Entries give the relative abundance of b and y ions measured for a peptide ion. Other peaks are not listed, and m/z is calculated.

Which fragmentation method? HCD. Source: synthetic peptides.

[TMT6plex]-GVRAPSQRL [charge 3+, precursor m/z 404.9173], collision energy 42
671.383,27 "y6+"
600.346,66 "y5+"
503.294,56 "y4+"
463.780,20 "y8++"
463.274,35 "b7++"
416.262,13 "y3+"
414.246,5 "y7++"
386.260,100 "b2+"
355.729,6 "b5++"
307.203,22 "b4++"
300.677,9 "y5++"
288.203,15 "y2+"
287.192,84 "b1+"
271.684,98 "b3++"
132.102,10 "y1+"

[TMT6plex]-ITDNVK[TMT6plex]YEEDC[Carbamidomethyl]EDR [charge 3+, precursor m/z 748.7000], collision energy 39
1115.395,11 "y8+"
1035.490,22 "b13++"
977.977,8 "b12++"
952.331,8 "y7+"
951.423,15 "y13++"
913.456,6 "b11++"
843.386,30 "y11++"
833.440,35 "b10++"
823.289,11 "y6+"
775.927,10 "b9++"
772.440,14 "b5+"
736.830,9 "y9++"
711.406,26 "b8++"
694.246,15 "y5+"
673.372,18 "b4+"
646.884,9 "b7++"
579.219,82 "y4+"
565.353,34 "b6++"
559.329,56 "b3+"
444.302,10 "b2+"
419.188,3 "y3+"
343.254,43 "b1+"
290.146,44 "y2+"
175.119,100 "y1+"

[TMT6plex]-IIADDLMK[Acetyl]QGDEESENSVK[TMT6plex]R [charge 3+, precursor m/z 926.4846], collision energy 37
1478.728,16 "y11+"
1306.680,18 "y9+"
1302.167,8 "b19++"
1171.659,15 "b8+"
1048.595,17 "y7+"
1011.012,17 "y15++"
1001.554,30 "b7+"
870.513,57 "b6+"
832.520,11 "y5+"
803.897,12 "y12++"
757.429,100 "b5+"
739.868,11 "y11++"
653.844,41 "y9++"
642.402,40 "b4+"
589.322,16 "y8++"
532.377,9 "y2+"
527.375,21 "b3+"
524.801,31 "y7++"
456.338,38 "b2+"
416.764,22 "y5++"
343.254,95 "b1+"
175.119,37 "y1+"

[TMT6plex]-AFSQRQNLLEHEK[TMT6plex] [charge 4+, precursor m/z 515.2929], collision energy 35
1416.780,1 "b10+"
1174.653,1 "b8+"
884.504,3 "y5+"
879.478,2 "y12++"
777.423,4 "b11++"
771.420,13 "y4+"
708.893,100 "b10++"
698.399,2 "y9++"
663.366,4 "b4+"
644.372,45 "b9++"
642.377,28 "y3+"
620.348,1 "y8++"
587.830,51 "b8++"
586.655,2 "y12+++"
561.632,6 "b12+++"
556.319,2 "y7++"
535.308,6 "b3+"
531.288,63 "b7++"
518.618,14 "b11+++"
505.318,87 "y2+"
499.298,2 "y6++"
474.267,6 "b6++"
465.935,1 "y9+++"
448.276,8 "b2+"
442.756,3 "y5++"
410.237,5 "b5++"
386.214,4 "y4++"
376.276,57 "y1+"
321.692,46 "y3++"
301.207,6 "b1+"

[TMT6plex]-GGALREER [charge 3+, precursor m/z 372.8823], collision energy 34
528.334,23 "b4+"
471.764,27 "b7++"
433.204,37 "y3+"
415.728,6 "y7++"
415.250,100 "b3+"
407.243,18 "b6++"
387.217,4 "y6++"
344.213,32 "b2+"
342.721,37 "b5++"
304.162,60 "y2+"
287.192,3 "b1+"
175.119,63 "y1+"

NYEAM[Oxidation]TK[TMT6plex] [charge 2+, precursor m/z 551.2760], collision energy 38
824.439,25 "y5+"
695.396,46 "y4+"
624.359,34 "y3+"
478.193,7 "b4+"
477.323,100 "y2+"
407.156,47 "b3+"
376.276,65 "y1+"
278.114,67 "b2+"

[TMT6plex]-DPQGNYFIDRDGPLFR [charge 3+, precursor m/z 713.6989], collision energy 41
1279.616,2 "b9+"
1164.589,1 "b8+"
1051.505,4 "b7+"
909.455,2 "b14++"
904.436,11 "b6+"
897.950,18 "y15++"
860.474,3 "y7+"
852.913,1 "b13++"
849.423,1 "y14++"
804.386,7 "b12++"
785.394,3 "y13++"
775.875,7 "b11++"
741.373,37 "b5+"
699.862,2 "y11++"
627.330,16 "b4+"
618.330,2 "y10++"
589.346,94 "y5+"
570.308,16 "b3+"
544.796,1 "y9++"
532.324,6 "y4+"
488.254,2 "y8++"
442.250,9 "b2+"
435.271,1 "y3+"
430.741,23 "y7++"
345.197,100 "b1+"
322.187,8 "y2+"
175.119,67 "y1+"

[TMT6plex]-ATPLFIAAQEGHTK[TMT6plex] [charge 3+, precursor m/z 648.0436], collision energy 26
1271.720,21 "b10+"
1070.579,8 "y8+"
1014.619,39 "b8+"
999.542,9 "y7+"
943.581,33 "b7+"
928.505,27 "y6+"
872.544,42 "b6+"
821.462,9 "y13++"
800.446,65 "y5+"
783.927,58 "b13++"
770.938,28 "y12++"
759.460,79 "b5+"
733.404,82 "b12++"
671.404,100 "y4+"
614.382,41 "y3+"
612.392,24 "b4+"
592.335,7 "y9++"
535.793,25 "y8++"
500.275,39 "y7++"
477.323,89 "y2+"
464.756,28 "y6++"
402.255,9 "b2+"
400.727,40 "y5++"
376.276,52 "y1+"
336.206,68 "y4++"
307.695,49 "y3++"

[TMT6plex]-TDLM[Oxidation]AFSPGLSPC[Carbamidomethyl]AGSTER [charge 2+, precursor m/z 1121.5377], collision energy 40
1536.711,11 "y15+"
1465.674,11 "y14+"
1318.606,15 "y13+"
1231.574,41 "y12+"
1134.521,5 "y11+"
1077.499,4 "y10+"
1011.502,3 "b7+"
964.415,10 "y9+"
924.470,3 "b6+"
877.383,22 "y8+"
780.331,2 "y7+"
777.401,4 "b5+"
706.364,7 "b4+"
620.300,8 "y6+"
559.329,29 "b3+"
549.263,5 "y5+"
492.241,4 "y4+"
446.245,100 "b2+"
405.209,4 "y3+"
331.218,14 "b1+"
304.162,5 "y2+"
175.119,22 "y1+"

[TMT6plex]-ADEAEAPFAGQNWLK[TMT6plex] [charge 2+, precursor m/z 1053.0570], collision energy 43
1430.675,2 "b12+"
1289.720,6 "y9+"
1192.668,2 "y8+"
1188.573,2 "b10+"
1131.552,5 "b9+"
1060.515,8 "b8+"
1045.599,5 "y7+"
974.562,5 "y6+"
917.541,2 "y5+"
913.446,5 "b7+"
816.394,57 "b6+"
745.357,100 "b5+"
675.439,15 "y3+"
616.314,57 "b4+"
545.277,70 "b3+"
489.360,34 "y2+"
416.234,95 "b2+"
376.276,65 "y1+"
301.207,25 "b1+"

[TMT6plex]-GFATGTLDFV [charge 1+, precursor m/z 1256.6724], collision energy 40
992.525,9 "b8+"
764.414,12 "b6+"
663.366,34 "b5+"
606.345,28 "b4+"
505.297,65 "b3+"
434.260,100 "b2+"
287.192,90 "b1+"

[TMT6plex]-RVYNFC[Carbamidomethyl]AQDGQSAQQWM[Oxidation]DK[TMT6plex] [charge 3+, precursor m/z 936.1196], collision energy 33
1423.684,5 "y10+"
1383.668,11 "b9+"
1238.604,8 "y8+"
1151.572,7 "y7+"
1085.010,7 "b16++"
1080.535,8 "y6+"
991.971,27 "b15++"
952.476,14 "y5+"
927.941,37 "b14++"
863.912,28 "b13++"
828.393,34 "b12++"
824.417,33 "y4+"
784.878,31 "b11++"
720.848,14 "b10++"
692.337,100 "b9++"
683.835,6 "y9++"
638.338,34 "y3+"
634.824,23 "b8++"
570.795,9 "b7++"
535.276,14 "b6++"
491.303,32 "y2+"
455.261,5 "b5++"
412.712,6 "y4++"
376.276,45 "y1+"

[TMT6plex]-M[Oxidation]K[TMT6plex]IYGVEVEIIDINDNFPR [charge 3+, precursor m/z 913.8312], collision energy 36
1729.875,10 "y15+"
1573.786,14 "y13+"
1444.743,24 "y12+"
1345.675,50 "y11+"
1295.743,5 "b7+"
1216.632,50 "y10+"
1182.144,13 "y18++"
1103.548,96 "y9+"
990.464,100 "y8+"
933.028,17 "b12++"
875.437,95 "y7+"
818.973,26 "b10++"
697.910,32 "b8++"
648.375,64 "b7++"
583.854,21 "b6++"
533.283,98 "y4+"
505.809,11 "b4++"
424.277,9 "b3++"
419.240,10 "y3+"
377.206,3 "b1+"
367.735,6 "b2++"
272.172,30 "y2+"
175.119,20 "y1+"